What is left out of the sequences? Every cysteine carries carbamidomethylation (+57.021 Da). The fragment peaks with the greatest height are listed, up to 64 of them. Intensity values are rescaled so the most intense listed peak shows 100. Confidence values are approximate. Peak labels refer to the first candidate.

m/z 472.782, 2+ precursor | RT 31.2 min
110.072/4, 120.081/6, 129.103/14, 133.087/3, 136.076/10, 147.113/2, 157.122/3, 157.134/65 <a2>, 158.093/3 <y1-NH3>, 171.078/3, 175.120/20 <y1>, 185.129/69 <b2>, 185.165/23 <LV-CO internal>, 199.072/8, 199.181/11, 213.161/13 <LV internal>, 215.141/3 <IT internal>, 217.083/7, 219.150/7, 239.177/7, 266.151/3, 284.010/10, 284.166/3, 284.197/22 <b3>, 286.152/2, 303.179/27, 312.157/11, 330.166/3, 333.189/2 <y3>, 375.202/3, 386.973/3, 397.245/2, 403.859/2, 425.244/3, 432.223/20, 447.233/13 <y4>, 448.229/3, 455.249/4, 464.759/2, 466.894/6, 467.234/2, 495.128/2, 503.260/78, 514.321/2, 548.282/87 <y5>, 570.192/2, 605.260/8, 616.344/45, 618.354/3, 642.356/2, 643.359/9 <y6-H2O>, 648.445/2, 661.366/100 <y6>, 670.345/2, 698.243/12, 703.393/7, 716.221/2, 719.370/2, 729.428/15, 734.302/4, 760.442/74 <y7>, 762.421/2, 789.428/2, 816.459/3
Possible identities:
1) ALVITNSAR [99%]
PTMs: none; Explained intensity: 56%; Bonds covered: 6 of 8; Source protein: Multidrug resistance-associated protein 1 (ABCC1, P33527); Position in protein: 407-415; Precursor neutral mass: 943.549 Da; Order taken from the database: A1-L2, S7-A8

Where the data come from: The sample originates from Homo sapiens. The protease used was trypsin. Fragmentation method: HCD.